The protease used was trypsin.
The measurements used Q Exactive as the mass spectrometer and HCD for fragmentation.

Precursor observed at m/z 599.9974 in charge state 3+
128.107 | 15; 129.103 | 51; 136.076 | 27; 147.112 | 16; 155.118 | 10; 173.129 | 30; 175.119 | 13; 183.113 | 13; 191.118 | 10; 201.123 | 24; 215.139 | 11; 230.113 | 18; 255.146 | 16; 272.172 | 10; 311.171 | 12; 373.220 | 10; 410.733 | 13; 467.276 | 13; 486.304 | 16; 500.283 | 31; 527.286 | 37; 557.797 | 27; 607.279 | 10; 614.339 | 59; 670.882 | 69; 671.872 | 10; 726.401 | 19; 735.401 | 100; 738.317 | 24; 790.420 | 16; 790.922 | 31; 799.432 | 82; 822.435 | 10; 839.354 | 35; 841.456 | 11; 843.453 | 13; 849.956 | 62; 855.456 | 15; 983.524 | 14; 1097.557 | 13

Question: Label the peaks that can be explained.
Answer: y1 = 175.119; y2 = 272.172; y3 = 373.220; y4 = 486.304; y7 = 843.453; y8++ = 500.283; y9++ = 557.797; y10++ = 614.339; y11++ = 670.882; y12++ = 735.401; y14++ = 849.956; b2 = 201.123; y2-NH3 = 255.146; y9-NH3 = 1097.557; y12-H2O++ = 726.401; y13-H2O++ = 790.420; y13-NH3++ = 790.922; b2-H2O = 183.113; b3-H2O = 311.171; a2 = 173.129; internal IT = 215.139; internal TQ = 230.113

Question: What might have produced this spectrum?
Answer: VTQEIIDRLN(deam)EITPR
Match probability: 90%

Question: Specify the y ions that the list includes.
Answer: y1, y2, y3, y4, y7, y8, y9, y10, y11, y12 and y14.